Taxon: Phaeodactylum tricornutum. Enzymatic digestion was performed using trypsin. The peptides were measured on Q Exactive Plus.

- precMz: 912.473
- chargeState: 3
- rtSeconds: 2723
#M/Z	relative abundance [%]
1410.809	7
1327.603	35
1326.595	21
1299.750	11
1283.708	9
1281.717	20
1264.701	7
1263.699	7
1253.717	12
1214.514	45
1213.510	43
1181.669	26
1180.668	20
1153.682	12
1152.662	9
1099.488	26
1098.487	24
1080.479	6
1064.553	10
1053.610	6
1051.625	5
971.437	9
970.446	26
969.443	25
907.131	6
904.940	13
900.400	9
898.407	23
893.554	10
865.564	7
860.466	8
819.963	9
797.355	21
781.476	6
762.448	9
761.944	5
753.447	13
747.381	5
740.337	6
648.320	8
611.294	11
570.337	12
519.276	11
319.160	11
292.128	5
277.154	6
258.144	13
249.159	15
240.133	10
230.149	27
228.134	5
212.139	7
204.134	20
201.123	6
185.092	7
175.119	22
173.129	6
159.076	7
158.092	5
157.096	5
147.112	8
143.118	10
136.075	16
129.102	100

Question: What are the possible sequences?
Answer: VGTVGRPLIGTETKIDEATGELC[Carbamidomethyl]YR
Est. probability: 99%

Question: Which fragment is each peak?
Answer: a2 129.102; imm(Y) 136.075; b2 157.096; y1-NH3 158.092; int(GT) 159.076; int(TV-CO) 173.129; y1 175.119; int(TV) 201.123; a3 230.149; b3-H2O 240.133; b3 258.144; b6-NH3 2+ 277.154; b6 570.337; y4 611.294; y5 740.337; b15 2+ 761.944; b15 2+ iso1 762.448; y6 797.355; a9 865.564; b9 893.554; y7 898.407; y8 969.443; y8 iso1 970.446; b11 1051.625; y9-H2O 1080.479; y9 1098.487; y9 iso1 1099.488; a12 1152.662; b12 1180.668; b12 iso1 1181.669; y10 1213.510; y10 iso1 1214.514; a13 1253.717; b13-H2O 1263.699; b13-H2O iso1 1264.701; b13 1281.717; y11 1326.595

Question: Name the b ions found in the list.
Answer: b2, b3, b6, b9, b11, b12, b13 and b15.

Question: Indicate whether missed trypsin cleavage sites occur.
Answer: Uncut after K14; total 1.

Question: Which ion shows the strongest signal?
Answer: That peak, m/z 129.102, is a2: the first 2 residues (VG), charge 1+, minus CO.

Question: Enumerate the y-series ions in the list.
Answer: y1, y4, y5, y6, y7, y8, y9, y10 and y11.